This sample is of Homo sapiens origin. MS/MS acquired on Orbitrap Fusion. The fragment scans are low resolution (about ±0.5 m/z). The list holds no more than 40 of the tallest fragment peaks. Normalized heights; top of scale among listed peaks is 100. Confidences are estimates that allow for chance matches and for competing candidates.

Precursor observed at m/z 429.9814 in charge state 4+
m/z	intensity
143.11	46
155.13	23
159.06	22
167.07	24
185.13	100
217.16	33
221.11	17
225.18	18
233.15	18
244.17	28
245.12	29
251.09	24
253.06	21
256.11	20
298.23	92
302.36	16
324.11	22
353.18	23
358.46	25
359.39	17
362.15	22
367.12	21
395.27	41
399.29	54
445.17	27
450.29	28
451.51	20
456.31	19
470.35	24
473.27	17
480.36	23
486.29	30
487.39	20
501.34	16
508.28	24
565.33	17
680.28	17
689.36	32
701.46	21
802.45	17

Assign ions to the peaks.
mz,ion
185.13,y1
298.23,y2
399.29,y3
486.29,y4
143.11,b2
395.27,b4
508.28,b5
501.34,b9^2
701.46,b13-18^2

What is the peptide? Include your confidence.
AADHLK(+8)PFLDDSTLR(+10), very high, 99%

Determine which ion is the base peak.
Peak at m/z 185.13, assigned y1: the last residue (R), charge 1+.

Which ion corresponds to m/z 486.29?
The peak at m/z 486.29 is y4: the last 4 residues (STLR), charge 1+.